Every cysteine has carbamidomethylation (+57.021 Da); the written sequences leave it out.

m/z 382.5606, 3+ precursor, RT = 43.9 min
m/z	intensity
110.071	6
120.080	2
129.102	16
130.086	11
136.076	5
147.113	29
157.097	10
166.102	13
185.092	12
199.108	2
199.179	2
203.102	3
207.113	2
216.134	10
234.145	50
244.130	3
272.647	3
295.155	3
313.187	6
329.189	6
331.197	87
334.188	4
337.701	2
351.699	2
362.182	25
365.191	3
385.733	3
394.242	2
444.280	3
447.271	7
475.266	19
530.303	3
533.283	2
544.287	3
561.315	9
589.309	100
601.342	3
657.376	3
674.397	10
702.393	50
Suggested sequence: [Glu->pyro-Glu]-ELHINLIPSK (75%)
Marked peaks:
| m/z | ion |
|---|---|
| 110.07 | imm. H |
| 129.10 | y1-H2O |
| 130.09 | y1-NH3 |
| 147.11 | y1 |
| 157.10 | y3-H2O²⁺ |
| 166.10 | y3²⁺ |
| 185.09 | int. PS |
| 207.11 | b2-H2O |
| 216.13 | y2-H2O |
| 234.15 | y2 |
| 295.16 | b5²⁺ |
| 313.19 | y3-H2O |
| 331.20 | y3 |
| 334.19 | a3 |
| 351.70 | b6²⁺ |
| 362.18 | b3 |
| 365.19 | int. HIN |
| 444.28 | y4 |
| 447.27 | a4 |
| 475.27 | b4 |
| 561.32 | a5 |
| 589.31 | b5 |
| 674.40 | a6 |
| 702.39 | b6 |

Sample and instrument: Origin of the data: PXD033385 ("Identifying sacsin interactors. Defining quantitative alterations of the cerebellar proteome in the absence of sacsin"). Organisms in this study: Homo sapiens and Mus musculus. Recorded for this sample: strain: C57BL/6; material: cerebellum; genotype: wild type; extract: whole tissue lysate (8 M urea); method: Orbitrap Exploris 480. The protease used was trypsin. Fragmentation: HCD.